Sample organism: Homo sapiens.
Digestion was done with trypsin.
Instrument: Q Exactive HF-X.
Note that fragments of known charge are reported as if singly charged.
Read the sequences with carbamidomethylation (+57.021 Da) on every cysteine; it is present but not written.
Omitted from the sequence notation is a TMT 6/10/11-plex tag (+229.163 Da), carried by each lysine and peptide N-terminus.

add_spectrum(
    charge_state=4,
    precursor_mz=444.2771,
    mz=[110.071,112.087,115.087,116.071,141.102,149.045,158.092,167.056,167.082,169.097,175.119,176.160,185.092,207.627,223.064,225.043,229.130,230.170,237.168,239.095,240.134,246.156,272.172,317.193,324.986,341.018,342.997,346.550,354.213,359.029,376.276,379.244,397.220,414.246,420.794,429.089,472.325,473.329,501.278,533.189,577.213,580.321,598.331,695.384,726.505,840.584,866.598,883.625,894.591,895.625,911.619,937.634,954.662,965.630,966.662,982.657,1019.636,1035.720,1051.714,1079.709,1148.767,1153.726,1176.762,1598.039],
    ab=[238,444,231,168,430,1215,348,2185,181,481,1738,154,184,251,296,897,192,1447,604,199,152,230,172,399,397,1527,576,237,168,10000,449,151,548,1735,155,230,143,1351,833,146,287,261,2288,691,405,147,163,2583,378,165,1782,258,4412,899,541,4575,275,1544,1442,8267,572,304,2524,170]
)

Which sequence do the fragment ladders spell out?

Precursor (4+) at m/z 444.2771: neutral mass 1773.079 Da.

From the C-terminus, the y series, with water plus one proton (19.018) as its origin:
y1 175.119: +156.101 = R
y2 246.156: +71.037 = A
y3 317.193: +71.037 = A
y4 414.246: +97.053 = P
y5 501.278: +87.032 = S
y6 598.331: +97.053 = P
y7 695.384: +97.053 = P
Gap from the last y ion to MH+: 1078.70 = a gap (residues unknown)

In the b series, reading runs from the N-terminus and begins at a proton (1.007):
b ion 840.584: +839.577 = a gap (residues unknown)
b ion 911.619: +71.035 = A
b ion 982.657: +71.038 = A
b ion 1079.709: +97.052 = P
b ion 1176.762: +97.053 = P

Combined: [839.577]AAPPPSPAAR. These steps give only the mass of each gap.

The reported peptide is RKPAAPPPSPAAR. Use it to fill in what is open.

The gap of 839.577 is (+229.16)-RK(+229.16)P, calculated 839.575.
The whole peptide comes to 1773.078 Da, against 1773.079 measured.

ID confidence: 99%
Ion assignments: 1079.71 b6, 982.66 b5, 954.66 a5, 883.63 a4, 1176.76 b7, 598.33 y6, 911.62 b4, 175.12 y1, 414.25 y4, 230.17 tag ion, 1051.71 a6, 965.63 b5-NH3, 501.28 y5, 695.38 y7, 1148.77 a7, 397.22 y4-NH3, 169.10 int. PA, 112.09 imm. R-NH3, 141.10 int. PA-CO, 726.51 b2-NH3, 317.19 y3, 894.59 b4-NH3, 158.09 y1-NH3, 580.32 y6-H2O, 207.63 y4 2+, 246.16 y2, 229.13 y2-NH3, 185.09 int. PS, 167.08 int. PS-H2O, 420.79 b3 2+, 240.13 int. PAA, 840.58 b3